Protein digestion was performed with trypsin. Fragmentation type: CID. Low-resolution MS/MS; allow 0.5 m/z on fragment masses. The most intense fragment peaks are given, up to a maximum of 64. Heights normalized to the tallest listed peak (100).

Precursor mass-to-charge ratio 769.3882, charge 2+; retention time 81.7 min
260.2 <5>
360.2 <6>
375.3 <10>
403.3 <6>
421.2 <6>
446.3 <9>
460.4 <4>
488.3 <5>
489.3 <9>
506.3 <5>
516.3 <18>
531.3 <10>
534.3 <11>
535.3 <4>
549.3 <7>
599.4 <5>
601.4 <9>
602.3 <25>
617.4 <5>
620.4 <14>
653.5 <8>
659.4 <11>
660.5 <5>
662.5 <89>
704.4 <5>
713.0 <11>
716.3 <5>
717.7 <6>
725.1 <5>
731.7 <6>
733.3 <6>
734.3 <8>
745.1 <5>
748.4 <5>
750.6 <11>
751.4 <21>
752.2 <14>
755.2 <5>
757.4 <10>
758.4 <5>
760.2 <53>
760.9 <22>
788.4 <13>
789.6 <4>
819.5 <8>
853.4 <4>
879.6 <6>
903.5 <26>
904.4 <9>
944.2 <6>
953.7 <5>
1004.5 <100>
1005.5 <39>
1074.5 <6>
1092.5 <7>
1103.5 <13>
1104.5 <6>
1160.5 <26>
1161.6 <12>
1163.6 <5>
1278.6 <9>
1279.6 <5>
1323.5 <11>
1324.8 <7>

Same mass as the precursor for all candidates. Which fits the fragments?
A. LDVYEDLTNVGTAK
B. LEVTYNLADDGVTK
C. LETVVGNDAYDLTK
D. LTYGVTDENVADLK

Choice D, LTYGVTDENVADLK. Number of matched b and y ions: 2 for A, 2 for B, 2 for C and 18 for D.

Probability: 0.99
Marked peaks: y2+ at 260.2, b3-H2O+ at 360.2, y3+ at 375.3, y4+ at 446.3, a5+ at 506.3, b5-H2O+ at 516.3, b5+ at 534.3, b5+ 13C at 535.3, b6-H2O+ at 617.4, y12-H2O++ at 653.5, y6+ at 659.4, y6+ 13C at 660.5, y12++ at 662.5, y13++ at 713.0, prec-H2O++ at 760.2, y7+ at 788.4, y7+ 13C at 789.6, y8+ at 903.5, y8+ 13C at 904.4, y9+ at 1004.5, y9+ 13C at 1005.5, b10-H2O+ at 1074.5, b10+ at 1092.5, y10+ at 1103.5, y10+ 13C at 1104.5, y11+ at 1160.5, y11+ 13C at 1161.6, b11+ at 1163.6, b12+ at 1278.6, b12+ 13C at 1279.6, y12+ at 1323.5